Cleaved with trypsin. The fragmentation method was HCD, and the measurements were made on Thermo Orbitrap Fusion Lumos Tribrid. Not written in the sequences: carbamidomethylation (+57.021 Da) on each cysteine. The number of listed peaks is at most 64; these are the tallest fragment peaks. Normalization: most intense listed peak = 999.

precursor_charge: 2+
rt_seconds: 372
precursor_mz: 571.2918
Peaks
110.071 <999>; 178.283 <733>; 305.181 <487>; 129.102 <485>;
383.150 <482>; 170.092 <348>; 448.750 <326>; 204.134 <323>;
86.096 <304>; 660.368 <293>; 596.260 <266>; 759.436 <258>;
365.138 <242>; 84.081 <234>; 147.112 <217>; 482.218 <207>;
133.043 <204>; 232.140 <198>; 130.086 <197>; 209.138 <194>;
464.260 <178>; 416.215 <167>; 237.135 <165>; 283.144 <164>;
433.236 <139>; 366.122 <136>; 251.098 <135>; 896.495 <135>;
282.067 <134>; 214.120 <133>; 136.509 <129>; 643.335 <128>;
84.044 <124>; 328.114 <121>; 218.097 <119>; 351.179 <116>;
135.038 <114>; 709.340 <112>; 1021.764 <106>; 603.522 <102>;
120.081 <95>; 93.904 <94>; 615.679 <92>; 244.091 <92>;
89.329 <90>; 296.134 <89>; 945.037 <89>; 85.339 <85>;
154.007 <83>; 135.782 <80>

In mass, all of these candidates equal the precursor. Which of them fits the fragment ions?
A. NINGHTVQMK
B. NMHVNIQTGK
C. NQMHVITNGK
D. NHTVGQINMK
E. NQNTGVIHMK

Choose B, NMHVNIQTGK.

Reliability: very high
Explained peaks: 110.07 is H immonium, 305.18 is y3, 129.10 is y1-18, 383.15 is b3, 448.75 is y8^2, 204.13 is y2, 86.10 is L/I immonium, 660.37 is y6, 596.26 is b5, 759.44 is y7, 365.14 is b3-18, 84.08 is K-17 immonium, 147.11 is y1, 482.22 is b4, 130.09 is y1-17, 209.14 is internal HV-28, 464.26 is internal HVNI, 416.22 is y4-17, 237.14 is internal HV, 433.24 is y4, 366.12 is b3-17, 896.50 is y8, 214.12 is internal VN, 643.34 is y6-17, 84.04 is Q-17 immonium, 218.10 is a2, 351.18 is internal HVN, 709.34 is b6